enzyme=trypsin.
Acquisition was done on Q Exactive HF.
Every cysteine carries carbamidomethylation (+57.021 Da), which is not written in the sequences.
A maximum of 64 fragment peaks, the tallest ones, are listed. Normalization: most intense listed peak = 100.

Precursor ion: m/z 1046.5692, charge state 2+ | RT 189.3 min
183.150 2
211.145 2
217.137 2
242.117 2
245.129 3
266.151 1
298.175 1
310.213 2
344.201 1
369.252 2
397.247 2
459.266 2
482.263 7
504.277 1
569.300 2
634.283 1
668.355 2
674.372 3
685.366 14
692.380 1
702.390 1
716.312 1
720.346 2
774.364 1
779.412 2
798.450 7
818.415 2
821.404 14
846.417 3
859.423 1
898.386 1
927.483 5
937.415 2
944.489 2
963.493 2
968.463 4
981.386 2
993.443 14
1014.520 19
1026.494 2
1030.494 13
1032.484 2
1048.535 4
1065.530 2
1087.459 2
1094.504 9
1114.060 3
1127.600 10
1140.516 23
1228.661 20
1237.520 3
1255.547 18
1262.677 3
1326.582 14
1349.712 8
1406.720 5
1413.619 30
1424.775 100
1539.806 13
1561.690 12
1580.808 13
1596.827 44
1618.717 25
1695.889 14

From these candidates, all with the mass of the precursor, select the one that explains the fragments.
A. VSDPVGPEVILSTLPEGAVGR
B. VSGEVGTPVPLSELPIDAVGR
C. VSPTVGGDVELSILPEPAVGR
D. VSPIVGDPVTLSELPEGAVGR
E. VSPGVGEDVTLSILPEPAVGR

D, peptide VSPIVGDPVTLSELPEGAVGR.

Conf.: 0.99
Assigned peaks:
183.15	internal PI-CO
211.15	internal PI
266.15	b3-H2O
298.18	internal SPI
310.21	internal PIV
369.25	a4
397.25	b4
459.27	y5
482.26	internal PIVGD
668.36	b7
685.37	y7
798.45	y8
927.48	y9
1014.52	y10
1127.60	y11
1228.66	y12
1424.78	y14
1539.81	y15
1596.83	y16
1695.89	y17
Further peaks fit a co-eluting peptide: MLVEGFSADFGDTSEELSR [z=2] - b2 245.13, b3 344.20, y4 504.28, y7 821.40, y9 993.44, y10 1140.52, y11 1255.55, y12 1326.58, y13 1413.62